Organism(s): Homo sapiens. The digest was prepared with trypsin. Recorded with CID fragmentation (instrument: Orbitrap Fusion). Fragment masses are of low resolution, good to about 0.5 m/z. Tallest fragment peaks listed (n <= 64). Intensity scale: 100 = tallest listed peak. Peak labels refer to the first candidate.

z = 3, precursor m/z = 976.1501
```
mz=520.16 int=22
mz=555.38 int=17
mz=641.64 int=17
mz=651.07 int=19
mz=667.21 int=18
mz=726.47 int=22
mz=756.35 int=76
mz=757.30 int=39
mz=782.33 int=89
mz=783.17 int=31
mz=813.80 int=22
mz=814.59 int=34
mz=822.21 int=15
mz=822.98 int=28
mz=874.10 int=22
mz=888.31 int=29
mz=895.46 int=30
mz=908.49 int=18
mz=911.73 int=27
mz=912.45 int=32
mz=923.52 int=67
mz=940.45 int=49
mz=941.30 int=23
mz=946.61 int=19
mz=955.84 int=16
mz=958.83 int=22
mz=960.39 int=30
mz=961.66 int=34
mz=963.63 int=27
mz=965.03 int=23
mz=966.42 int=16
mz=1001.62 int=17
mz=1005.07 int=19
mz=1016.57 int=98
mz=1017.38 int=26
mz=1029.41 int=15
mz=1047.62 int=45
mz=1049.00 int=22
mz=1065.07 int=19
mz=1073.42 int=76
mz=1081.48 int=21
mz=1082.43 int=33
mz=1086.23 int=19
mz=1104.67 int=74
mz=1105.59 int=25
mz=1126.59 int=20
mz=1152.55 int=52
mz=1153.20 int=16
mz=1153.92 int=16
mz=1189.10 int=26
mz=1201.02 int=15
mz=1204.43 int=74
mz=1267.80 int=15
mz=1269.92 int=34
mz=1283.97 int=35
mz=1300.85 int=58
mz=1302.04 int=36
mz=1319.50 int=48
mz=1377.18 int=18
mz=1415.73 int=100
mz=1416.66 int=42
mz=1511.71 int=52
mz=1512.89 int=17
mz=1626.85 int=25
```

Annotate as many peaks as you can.
1415.73 b12, 1016.57 b18^2, 782.33 y6, 756.35 y13^2, 1073.42 b19^2, 1104.67 b9, 1204.43 b21^2, 923.52 b16^2, 1300.85 b11, 1152.55 y10, 1511.71 y13, 940.45 y17^2, 1319.50 b23^2, 1047.62 b8, 1416.66 b12 13C, 1302.04 b11 13C, 1269.92 b22^2, 783.17 y6 13C, 895.46 y7, 888.31 b15^2, 1626.85 y14 or b14-NH3, 1105.59 b9 13C, 726.47 b5, 813.80 y14^2 or b14-H2O^2, 520.16 y4, 1081.48 y9, 651.07 b11^2, 667.21 y5, 555.38 b3, 966.42 y8

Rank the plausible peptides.
[TMT6plex]-IVLGNFSSGPVDPMMADAIDFMVDR (confidence 99%)

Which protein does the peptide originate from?
Maspardin (SPG21, Q9NZD8), residues 163 to 187.

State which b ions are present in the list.
b3, b5, b8, b9, b11, b12, b15, b16, b18, b19, b21, b22 and b23.